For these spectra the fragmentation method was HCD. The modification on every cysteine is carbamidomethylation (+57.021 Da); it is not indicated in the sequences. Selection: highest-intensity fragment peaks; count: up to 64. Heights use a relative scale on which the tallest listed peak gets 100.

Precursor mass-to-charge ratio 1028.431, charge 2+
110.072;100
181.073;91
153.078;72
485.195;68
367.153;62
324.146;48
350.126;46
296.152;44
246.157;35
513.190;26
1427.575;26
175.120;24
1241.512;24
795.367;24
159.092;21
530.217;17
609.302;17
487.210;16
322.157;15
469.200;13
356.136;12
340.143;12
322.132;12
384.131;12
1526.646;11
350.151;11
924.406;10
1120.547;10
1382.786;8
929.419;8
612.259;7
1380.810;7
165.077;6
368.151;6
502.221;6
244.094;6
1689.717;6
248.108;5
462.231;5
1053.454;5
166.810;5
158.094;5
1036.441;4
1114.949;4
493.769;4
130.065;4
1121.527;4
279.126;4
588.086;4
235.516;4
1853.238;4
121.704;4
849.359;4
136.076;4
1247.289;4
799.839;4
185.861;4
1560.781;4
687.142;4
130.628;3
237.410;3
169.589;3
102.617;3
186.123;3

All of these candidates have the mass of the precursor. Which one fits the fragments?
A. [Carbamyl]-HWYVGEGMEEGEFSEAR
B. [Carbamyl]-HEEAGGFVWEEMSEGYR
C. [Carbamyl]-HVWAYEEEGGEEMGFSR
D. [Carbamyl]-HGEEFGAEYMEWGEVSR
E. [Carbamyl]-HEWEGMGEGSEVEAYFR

Choice A ([Carbamyl]-HWYVGEGMEEGEFSEAR). b and y ions matched to peaks: 14 for A, 2 for B, 2 for C, 3 for D and 2 for E.

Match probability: 99%
Annotated peaks:
H immonium	110.07
b1	181.07
a1	153.08
b2	367.15
y2	246.16
y13	1427.58
y1	175.12
y11	1241.51
y7	795.37
W immonium	159.09
b3	530.22
y5	609.30
internal-WY-CO	322.16
y14	1526.65
internal-WY	350.15
y8	924.41
y11-H2O++	612.26
a3	502.22
internal-GEG	244.09
y15	1689.72
y4	462.23
y9	1053.45
y1-NH3	158.09
Y immonium	136.08